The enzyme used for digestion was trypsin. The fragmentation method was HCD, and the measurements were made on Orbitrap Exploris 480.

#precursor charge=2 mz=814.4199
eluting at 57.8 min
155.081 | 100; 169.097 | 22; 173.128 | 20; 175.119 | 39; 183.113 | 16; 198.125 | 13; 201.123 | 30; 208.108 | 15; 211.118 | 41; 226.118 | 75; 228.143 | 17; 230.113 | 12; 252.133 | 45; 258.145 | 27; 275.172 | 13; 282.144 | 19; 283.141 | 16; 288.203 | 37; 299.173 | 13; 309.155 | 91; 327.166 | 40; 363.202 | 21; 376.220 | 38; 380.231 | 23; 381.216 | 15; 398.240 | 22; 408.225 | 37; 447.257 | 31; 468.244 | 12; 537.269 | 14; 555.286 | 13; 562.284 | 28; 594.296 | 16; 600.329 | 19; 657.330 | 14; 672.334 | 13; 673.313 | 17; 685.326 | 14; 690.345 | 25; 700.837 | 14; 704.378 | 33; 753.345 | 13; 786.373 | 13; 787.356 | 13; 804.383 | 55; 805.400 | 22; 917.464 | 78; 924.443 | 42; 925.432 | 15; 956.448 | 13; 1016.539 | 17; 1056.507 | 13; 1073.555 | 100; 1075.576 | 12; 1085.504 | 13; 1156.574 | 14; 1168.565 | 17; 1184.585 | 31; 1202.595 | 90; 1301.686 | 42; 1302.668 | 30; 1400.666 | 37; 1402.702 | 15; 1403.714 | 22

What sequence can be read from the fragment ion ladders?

Converting the precursor at m/z 814.4199 (2+) to neutral mass gives 1626.825 Da.

Reading from the C-terminal end, the y series starts at water plus a proton (19.018):
y2 275.172: +256.154 = possibly K + Q
y3 376.220: +101.048 = T
y4 447.257: +71.037 = A
y5 562.284: +115.027 = D
y6 690.345: +128.061 = Q
y7 804.383: +114.038 = N
y8 917.464: +113.081 = L/I
y9 1016.539: +99.075 = V
y10 1073.555: +57.016 = G
y11 1202.595: +129.040 = E
y13 1402.702: +200.107 = possibly L/I + S, or T + V
Final y -> MH+: 225.13 = possibly K + P, or P + Q

Stepping through the b ions from the N-terminus, beginning from a proton (1.007):
b2 155.081: +154.074 = possibly G + P
b3 226.118: +71.037 = A
b4 327.166: +101.048 = T
b6 555.286: +228.120 = possibly D + L/I, or E + V

Joining the ladders at b 327.166 and y 1202.595: 99.08 = V

What the steps support is [154.074]ATVEGVLNQDAT[256.154]; they leave the rest open. Each L may be isoleucine.

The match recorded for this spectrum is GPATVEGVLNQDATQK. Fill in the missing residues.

154.074 = GP (calculated 154.074)
256.154 = QK (calculated 256.154)
Whole peptide: calculated 1626.821 Da, measured 1626.825.

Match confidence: firm
Explained peaks:
155.08,b2+
169.10,int(PA)
173.13,int(TV-CO)
183.11,int(TV-H2O)
198.13,a3+
201.12,int(TV)
208.11,b3-H2O+
226.12,b3+
230.11,int(TQ)
258.15,y2-NH3+
275.17,y2+
299.17,a4+
309.16,b4-H2O+
327.17,b4+
376.22,y3+
408.23,b5-H2O+
447.26,y4+
537.27,b6-H2O+
555.29,b6+
562.28,y5+
594.30,b7-H2O+
672.33,y6-H2O+
673.31,y6-NH3+
690.35,y6+
786.37,y7-H2O+
787.36,y7-NH3+
804.38,y7+
805.40,precursor-H2O++
917.46,y8+
1016.54,y9+
1073.56,y10+
1184.59,y11-H2O+
1202.60,y11+
1301.69,y12+
1402.70,y13+
1403.71,y13+ isotope